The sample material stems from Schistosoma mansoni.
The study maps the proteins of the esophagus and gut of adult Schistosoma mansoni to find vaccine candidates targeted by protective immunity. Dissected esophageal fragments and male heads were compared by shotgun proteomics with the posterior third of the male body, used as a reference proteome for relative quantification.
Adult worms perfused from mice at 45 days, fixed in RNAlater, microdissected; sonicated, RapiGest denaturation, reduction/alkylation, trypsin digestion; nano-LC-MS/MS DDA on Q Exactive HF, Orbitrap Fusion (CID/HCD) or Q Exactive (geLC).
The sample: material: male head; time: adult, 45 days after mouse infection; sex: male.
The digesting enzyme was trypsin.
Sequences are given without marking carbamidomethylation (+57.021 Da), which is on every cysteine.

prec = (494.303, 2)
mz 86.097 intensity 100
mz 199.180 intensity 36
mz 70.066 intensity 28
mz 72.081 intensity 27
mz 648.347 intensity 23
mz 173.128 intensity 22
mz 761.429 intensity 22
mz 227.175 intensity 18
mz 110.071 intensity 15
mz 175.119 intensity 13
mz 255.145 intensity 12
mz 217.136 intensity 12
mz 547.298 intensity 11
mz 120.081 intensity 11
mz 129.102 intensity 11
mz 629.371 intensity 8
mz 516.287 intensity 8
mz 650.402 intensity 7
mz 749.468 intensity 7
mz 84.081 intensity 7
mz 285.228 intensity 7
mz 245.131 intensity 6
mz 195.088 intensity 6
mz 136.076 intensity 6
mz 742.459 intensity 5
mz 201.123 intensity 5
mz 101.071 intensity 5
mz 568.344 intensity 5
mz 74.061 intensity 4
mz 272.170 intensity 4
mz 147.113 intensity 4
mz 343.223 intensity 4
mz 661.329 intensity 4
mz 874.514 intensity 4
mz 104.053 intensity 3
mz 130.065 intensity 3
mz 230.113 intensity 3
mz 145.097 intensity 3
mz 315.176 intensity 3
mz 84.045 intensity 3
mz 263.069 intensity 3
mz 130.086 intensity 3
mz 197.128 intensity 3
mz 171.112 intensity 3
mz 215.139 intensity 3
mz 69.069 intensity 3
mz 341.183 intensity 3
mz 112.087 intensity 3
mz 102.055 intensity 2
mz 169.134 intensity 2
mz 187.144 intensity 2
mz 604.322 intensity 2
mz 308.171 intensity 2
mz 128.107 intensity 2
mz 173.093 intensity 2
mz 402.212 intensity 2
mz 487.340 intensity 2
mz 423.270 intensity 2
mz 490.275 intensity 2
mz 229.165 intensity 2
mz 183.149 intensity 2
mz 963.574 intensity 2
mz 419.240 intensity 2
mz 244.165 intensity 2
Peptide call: ILITGAFPR
Est. probability: 99%
Other candidates: none
Mods: none
Chemical formula: C47H78N12O11
Intensity explained: 57%
Backbone bonds with an ion: 8 of 8
From protein: Eukaryotic translation initiation factor 3 subunit M (A0A5K4F9L7)
Protein positions: 339-347
Measured neutral mass: 986.591 Da
Residues whose order the peaks leave open: none
Peak identities: 175.119 -> y1, 272.170 -> y2, 419.240 -> y3, 490.275 -> y4, 547.298 -> y5, 648.347 -> y6, 761.429 -> y7, 874.514 -> y8, 227.175 -> b2, 255.145 -> y2-NH3, 402.212 -> y3-NH3, 199.180 -> a2, 187.144 -> IT-CO internal, 197.128 -> IT-H2O internal, 215.139 -> IT internal, 230.113 -> TGA internal, 70.066 -> immonium P, 74.061 -> immonium T, 86.097 -> immonium L/I, 112.087 -> immonium R-NH3, 120.081 -> immonium F